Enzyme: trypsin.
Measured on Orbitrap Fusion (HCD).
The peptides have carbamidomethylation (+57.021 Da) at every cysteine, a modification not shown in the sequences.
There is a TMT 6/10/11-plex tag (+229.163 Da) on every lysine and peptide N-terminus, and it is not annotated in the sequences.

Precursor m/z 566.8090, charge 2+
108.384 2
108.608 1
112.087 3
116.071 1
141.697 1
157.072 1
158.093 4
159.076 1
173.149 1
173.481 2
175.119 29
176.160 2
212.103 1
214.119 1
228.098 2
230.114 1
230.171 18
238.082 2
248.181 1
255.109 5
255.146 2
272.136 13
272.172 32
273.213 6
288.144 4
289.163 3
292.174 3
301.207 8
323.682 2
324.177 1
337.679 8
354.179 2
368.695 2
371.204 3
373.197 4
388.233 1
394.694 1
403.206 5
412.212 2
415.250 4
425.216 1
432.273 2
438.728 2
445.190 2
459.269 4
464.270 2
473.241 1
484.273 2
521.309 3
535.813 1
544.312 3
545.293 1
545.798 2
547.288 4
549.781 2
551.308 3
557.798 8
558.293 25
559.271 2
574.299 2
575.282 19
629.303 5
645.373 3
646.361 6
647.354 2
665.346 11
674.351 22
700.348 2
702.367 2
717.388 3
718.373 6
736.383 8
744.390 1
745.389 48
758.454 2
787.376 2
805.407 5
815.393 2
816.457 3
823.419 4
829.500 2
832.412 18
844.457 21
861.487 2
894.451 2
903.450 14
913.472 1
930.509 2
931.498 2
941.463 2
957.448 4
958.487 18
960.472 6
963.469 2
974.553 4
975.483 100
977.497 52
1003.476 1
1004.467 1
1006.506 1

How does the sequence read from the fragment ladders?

At charge 2+, a precursor m/z of 566.8090 gives a neutral mass of 1131.603 Da.

We read the y series from the C-terminus, starting from water plus a proton (19.018):
y1 175.119: +156.101 = R
y2 289.163: +114.044 = N
y3 388.233: +99.070 = V
y4 459.269: +71.036 = A
y6 718.373: +259.104 = possibly C(+57.02) + V, or M + Q (order not shown)
y7 832.412: +114.039 = N
What remains between the final y ion and the whole peptide (MH+)? 300.20 = A with the terminal +229.16

From a start of one proton (1.007), the b ions read from the N-terminal end:
b1 301.207: +300.200 = A with the terminal +229.16
b2 415.250: +114.043 = N
b3 575.282: +160.032 = C(+57.02)
b4 674.351: +99.069 = V
b5 745.389: +71.038 = A
b6 844.457: +99.068 = V
The last b ion falls 270.14 short of MH+ minus water, which corresponds to possibly N + R (order not shown)

The matched peptide is ANCVAVNR, calculated mass 1131.602 Da.

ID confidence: 0.99
Assigned peaks: 112.087 is imm R-NH3; 158.093 is y1-NH3; 175.119 is y1; 230.171 is cleaved tag; 272.136 is y2-NH3; 273.213 is a1; 289.163 is y2; 301.207 is b1; 371.204 is y3-NH3; 388.233 is y3; 415.250 is b2; 445.190 is internal-NCVA; 459.269 is y4; 547.288 is a3; 558.293 is parent-NH3 2+; 575.282 is b3; 674.351 is b4; 717.388 is a5; 718.373 is y6; 745.389 is b5; 815.393 is y7-NH3; 816.457 is a6; 832.412 is y7; 844.457 is b6